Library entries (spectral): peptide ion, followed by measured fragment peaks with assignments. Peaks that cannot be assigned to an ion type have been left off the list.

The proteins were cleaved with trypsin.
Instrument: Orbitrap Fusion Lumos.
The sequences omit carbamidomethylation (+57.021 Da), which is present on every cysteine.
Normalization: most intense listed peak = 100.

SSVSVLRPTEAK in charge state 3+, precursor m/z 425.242
129.102:36 <y1-H2O>
130.086:22 <y1-NH3>
147.076:21 <a2>
147.113:39 <y1>
175.071:12 <b2>
200.140:5 <y2-H2O>
201.124:10 <y2-NH3>
218.150:21 <y2>
256.129:8 <b3-H2O>
419.238:7 <prec-H2O(3+)>
456.293:6 <int. SVLR>
797.456:7 <y7-NH3>
814.479:30 <y7>
826.472:7 <b8>
913.546:23 <y8>
982.559:6 <y9-H2O>
1000.575:100 <y9>
1099.644:17 <y10>
ID confidence: very strong, 99%

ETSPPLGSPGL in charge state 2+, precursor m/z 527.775
132.102:6 <y1>
189.123:5 <y2>
203.103:3 <a2>
213.087:6 <b2-H2O>
231.098:2 <b2>
242.113:2 <int. GSP>
258.145:2 <int. LGS>
268.165:4 <y3-H2O>
282.145:2 <int. SPP>
286.176:100 <y3>
300.120:5 <b3-H2O>
308.197:11 <int. PPL>
355.197:7 <y4-H2O>
365.218:8 <int. PPLG>
373.210:6 <y4>
395.229:2 <int. SPPL>
397.172:6 <b4-H2O>
412.220:3 <y5-H2O>
452.250:22 <int. PPLGS>
607.314:3 <b6-H2O>
622.356:4 <y7-H2O>
640.362:7 <y7>
664.330:6 <b7-H2O>
682.340:6 <b7>
719.409:7 <y8-H2O>
737.419:20 <y8>
741.380:6 <a8>
751.363:12 <b8-H2O>
769.373:12 <b8>
905.436:2 <b10-H2O>
ID confidence: very strong, 99%

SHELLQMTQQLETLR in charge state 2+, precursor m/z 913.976
175.119:14 <y1>
197.103:9 <a2>
197.128:2 <int. TL-H2O>
207.087:4 <b2-H2O>
214.155:2 <int. LQ-CO>
215.139:3 <int. TL>
225.098:89 <b2>
239.114:3 <int. HE-CO>
242.150:5 <int. LQ>
243.134:2 <int. EL>
267.109:6 <int. HE>
288.203:3 <y2>
336.131:12 <b3-H2O>
354.141:100 <b3>
362.183:4 <int. HEL-H2O>
380.192:3 <int. HEL>
389.250:13 <y3>
439.230:7 <a4>
449.216:3 <b4-H2O>
467.225:42 <b4>
489.215:3 <int. QMTQ>
518.293:6 <y4>
552.312:5 <a5>
562.298:3 <b5-H2O>
580.309:15 <b5>
631.377:8 <y5>
708.369:9 <b6>
759.435:8 <y6>
839.401:4 <b7>
870.462:5 <y14(2+)>
887.490:13 <y7>
970.537:8 <y8-H2O>
988.539:39 <y8>
1102.551:4 <y9-NH3>
1119.574:57 <y9>
1229.635:7 <y10-H2O>
1230.619:23 <y10-NH3>
1247.642:80 <y10>
1343.700:5 <y11-NH3>
1360.725:74 <y11>
1456.780:5 <y12-NH3>
1473.812:59 <y12>
1584.847:5 <y13-H2O>
1585.838:6 <y13-NH3>
1602.854:58 <y13>
ID confidence: very strong, 99%

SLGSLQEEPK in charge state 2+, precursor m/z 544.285
129.102:38 <y1-H2O>
130.086:8 <y1-NH3>
147.113:21 <y1>
173.129:90 <a2>
201.124:22 <b2>
226.155:4 <y2-H2O>
240.134:7 <b3-H2O>
244.166:28 <y2>
258.146:8 <b3>
355.199:10 <y3-H2O>
373.210:11 <y3>
387.153:4 <int. QEE>
484.240:4 <y4-H2O>
502.252:10 <y4>
613.287:6 <y5-NH3>
630.308:13 <y5>
743.393:12 <y6>
830.424:13 <y7>
869.443:12 <y8-H2O>
887.448:100 <y8>
ID confidence: very strong, 99%

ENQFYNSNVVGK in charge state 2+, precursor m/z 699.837
129.102:92 <y1-H2O>
130.086:29 <y1-NH3>
136.075:59 <imm Y>
147.112:100 <y1>
204.134:56 <y2>
216.097:40 <a2>
226.082:35 <b2-H2O>
244.091:9 <b2>
303.203:32 <y3>
313.187:38 <int. NVV>
354.141:33 <b3-H2O>
372.149:9 <b3>
415.193:14 <int. NSNV>
501.209:8 <b4-H2O>
519.213:8 <b4>
603.343:12 <y6>
717.386:27 <y7>
880.447:32 <y8>
1027.513:25 <y9>
ID confidence: very strong, 99%